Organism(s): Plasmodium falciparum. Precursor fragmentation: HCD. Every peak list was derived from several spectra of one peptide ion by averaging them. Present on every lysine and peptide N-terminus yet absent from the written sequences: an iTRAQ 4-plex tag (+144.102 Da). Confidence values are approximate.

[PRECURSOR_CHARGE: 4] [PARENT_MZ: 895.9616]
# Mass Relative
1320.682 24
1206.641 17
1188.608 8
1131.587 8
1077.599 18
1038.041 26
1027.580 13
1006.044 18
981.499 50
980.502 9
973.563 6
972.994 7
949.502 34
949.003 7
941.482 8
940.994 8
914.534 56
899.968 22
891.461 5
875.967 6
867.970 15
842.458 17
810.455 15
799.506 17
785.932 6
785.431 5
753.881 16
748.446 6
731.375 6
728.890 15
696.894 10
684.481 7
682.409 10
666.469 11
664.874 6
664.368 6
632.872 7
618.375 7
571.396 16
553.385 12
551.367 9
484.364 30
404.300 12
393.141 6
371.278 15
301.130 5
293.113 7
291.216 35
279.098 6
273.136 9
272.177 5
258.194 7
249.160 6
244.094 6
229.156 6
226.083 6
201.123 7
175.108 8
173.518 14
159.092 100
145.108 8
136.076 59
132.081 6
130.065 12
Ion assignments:
- imm. Y, 136.076
- whole tag, 145.108
- imm. W, 159.092
- int LS, 201.123
- int EN-H2O, 226.083
- int EN, 244.094
- b1, 258.194
- int NW-CO, 273.136
- int DY, 279.098
- y1, 291.216
- int YE, 293.113
- int NW, 301.130
- b2, 371.278
- int YDN, 393.141
- y2, 404.300
- b3, 484.364
- y3, 551.367
- b4-H2O, 553.385
- b4, 571.396
- y8++, 664.368
- y8++ M+1, 664.874
- b5-H2O, 666.469
- b5, 684.481
- y9-CH4SO++, 696.894
- y9++, 728.890
- y5-CH4SO, 748.446
- y10++, 785.431
- y10++ M+1, 785.932
- b6, 799.506
- y11-CH4SO++, 810.455
- y11++, 842.458
- y12-CH4SO++, 867.970
- prec-H2O++++, 891.461
- y12++, 899.968
- b7, 914.534
- y13-CH4SO++, 949.502
- y13-NH3++, 972.994
- y13++, 981.499
- y14-CH4SO++, 1006.044
- y14++, 1038.041
- b8, 1077.599
- b9, 1206.641
- b10, 1320.682
Proposed sequence: ILLSLDDYENWLYDNIEENKNM[Oxidation]FIK
Assignment confidence: 0.99
Lower-ranked matches: n/a
Mods: oxidation on M22
Formula: C155[13C]9H250N35[15N]3O49S
Cleavages seen: 20 of 24
Order taken from the database: E18-M22